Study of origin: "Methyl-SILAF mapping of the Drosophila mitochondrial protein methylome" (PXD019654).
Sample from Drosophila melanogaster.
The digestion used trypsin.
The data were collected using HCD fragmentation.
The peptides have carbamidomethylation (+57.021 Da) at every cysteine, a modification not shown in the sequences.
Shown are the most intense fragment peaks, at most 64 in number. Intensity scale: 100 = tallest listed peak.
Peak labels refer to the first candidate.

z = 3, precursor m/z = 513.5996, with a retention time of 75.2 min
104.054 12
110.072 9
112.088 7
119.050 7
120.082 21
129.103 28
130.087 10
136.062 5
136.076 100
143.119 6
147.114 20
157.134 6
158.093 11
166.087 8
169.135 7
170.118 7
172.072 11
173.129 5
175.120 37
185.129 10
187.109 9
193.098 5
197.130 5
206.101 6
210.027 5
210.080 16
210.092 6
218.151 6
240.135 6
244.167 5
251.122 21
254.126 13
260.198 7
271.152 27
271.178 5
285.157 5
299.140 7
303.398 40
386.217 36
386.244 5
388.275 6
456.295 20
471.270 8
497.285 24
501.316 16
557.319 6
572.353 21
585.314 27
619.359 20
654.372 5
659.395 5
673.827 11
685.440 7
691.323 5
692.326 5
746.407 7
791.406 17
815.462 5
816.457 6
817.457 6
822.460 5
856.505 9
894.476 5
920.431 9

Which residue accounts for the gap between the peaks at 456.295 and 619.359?
Spacing 163.064 -> tyrosine (Y), residue mass 163.063.

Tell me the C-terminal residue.
Arginine, i.e. R.

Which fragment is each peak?
immonium R-NH3 112.088, immonium Y 136.076, y1-NH3 158.093, y1 175.120, y2-NH3 271.178, y4 456.295, b4 471.270, a5 557.319, b5 585.314, y5 619.359, b12-H2O++ 673.827, y7 791.406, b8 920.431

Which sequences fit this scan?
RTVNNYGDYPALR (99%)

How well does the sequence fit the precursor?
The computed m/z is 513.5952; the error is therefore +8.6 ppm.

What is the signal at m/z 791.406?
The signal at m/z 791.406 is annotated y7: the last 7 residues (GDYPALR), charge 1+.

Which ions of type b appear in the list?
b4, b5 and b8.